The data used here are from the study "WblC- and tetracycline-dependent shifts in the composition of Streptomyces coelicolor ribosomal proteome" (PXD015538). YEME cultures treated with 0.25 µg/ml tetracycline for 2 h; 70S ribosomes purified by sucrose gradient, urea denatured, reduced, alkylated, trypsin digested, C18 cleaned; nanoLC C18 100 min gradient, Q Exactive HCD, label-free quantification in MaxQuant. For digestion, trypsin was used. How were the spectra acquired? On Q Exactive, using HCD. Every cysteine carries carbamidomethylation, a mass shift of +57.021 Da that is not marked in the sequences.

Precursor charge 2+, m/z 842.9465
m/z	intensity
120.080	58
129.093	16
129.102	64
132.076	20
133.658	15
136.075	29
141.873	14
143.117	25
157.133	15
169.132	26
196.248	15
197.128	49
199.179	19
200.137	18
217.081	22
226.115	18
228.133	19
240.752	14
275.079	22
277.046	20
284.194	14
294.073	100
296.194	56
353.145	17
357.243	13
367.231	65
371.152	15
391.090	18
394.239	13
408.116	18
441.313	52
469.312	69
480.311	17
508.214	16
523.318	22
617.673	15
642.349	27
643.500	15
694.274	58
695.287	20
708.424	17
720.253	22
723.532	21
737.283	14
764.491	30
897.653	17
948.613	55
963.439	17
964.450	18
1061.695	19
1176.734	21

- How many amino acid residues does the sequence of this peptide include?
  Residue count: 15.

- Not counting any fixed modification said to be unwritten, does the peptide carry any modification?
  Nope.

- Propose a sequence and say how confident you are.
  KLNIPVVAILDTNCD, probability 99%

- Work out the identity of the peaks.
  [(294.073, "y2"), (408.116, "y3"), (737.283, "y6"), (469.312, "b4"), (764.491, "b7"), (948.613, "b9"), (1061.695, "b10"), (1176.734, "b11"), (391.090, "y3-NH3"), (720.253, "y6-NH3"), (441.313, "a4"), (284.194, "internal VAI"), (296.194, "internal PVV"), (367.231, "internal PVVA")]